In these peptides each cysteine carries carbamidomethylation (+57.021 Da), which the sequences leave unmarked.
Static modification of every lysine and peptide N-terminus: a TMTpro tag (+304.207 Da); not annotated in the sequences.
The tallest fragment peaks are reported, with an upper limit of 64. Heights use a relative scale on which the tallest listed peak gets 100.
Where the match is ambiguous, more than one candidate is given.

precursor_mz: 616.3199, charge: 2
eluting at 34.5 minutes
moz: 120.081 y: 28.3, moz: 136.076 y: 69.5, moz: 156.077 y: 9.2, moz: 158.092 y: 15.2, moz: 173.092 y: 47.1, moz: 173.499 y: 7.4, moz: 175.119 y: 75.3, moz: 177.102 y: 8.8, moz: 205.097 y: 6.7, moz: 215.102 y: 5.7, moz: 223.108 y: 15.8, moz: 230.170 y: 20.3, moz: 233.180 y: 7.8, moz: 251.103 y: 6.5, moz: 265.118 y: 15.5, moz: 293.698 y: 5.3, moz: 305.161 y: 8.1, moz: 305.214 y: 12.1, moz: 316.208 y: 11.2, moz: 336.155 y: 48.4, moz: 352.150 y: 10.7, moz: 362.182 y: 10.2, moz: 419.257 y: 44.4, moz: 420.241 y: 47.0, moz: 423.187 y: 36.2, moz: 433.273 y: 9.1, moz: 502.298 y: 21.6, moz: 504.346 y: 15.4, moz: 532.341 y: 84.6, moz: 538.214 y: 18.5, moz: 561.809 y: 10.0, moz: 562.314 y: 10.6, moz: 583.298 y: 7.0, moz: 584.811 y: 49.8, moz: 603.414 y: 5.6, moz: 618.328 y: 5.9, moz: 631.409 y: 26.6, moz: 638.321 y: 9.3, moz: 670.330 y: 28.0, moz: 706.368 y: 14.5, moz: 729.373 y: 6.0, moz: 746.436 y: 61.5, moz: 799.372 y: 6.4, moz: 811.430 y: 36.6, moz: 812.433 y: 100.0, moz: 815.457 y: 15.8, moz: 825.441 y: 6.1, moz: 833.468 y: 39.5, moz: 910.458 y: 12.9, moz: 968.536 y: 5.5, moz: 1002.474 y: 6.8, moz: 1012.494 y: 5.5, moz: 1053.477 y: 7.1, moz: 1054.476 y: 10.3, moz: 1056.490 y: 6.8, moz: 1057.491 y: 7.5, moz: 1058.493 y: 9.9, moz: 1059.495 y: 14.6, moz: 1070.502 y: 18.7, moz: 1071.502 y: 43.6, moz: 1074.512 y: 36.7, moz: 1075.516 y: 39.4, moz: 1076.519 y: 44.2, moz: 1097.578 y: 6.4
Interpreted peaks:
175.119	y1
120.081	F immonium
670.330	y6
158.092	y1-NH3
706.368	b4
910.458	b6
305.214	cleaved tag
562.314	b2
362.182	y3-NH3
433.273	b1
305.161	y2-NH3
583.298	y5
799.372	y7
Best candidate: QESGFGFR
Probability correct: 99%
Modifications: only the fixed ones | Mass error: -5.3 ppm | Bonds covered: 6 of 7 | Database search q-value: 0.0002 | Residues the ladder does not order: F5-G6

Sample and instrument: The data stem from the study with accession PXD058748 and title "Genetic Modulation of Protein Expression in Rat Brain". Source organism: Rattus norvegicus. Protease: trypsin. Peptides were fragmented with HCD and the spectra were recorded on Orbitrap Fusion.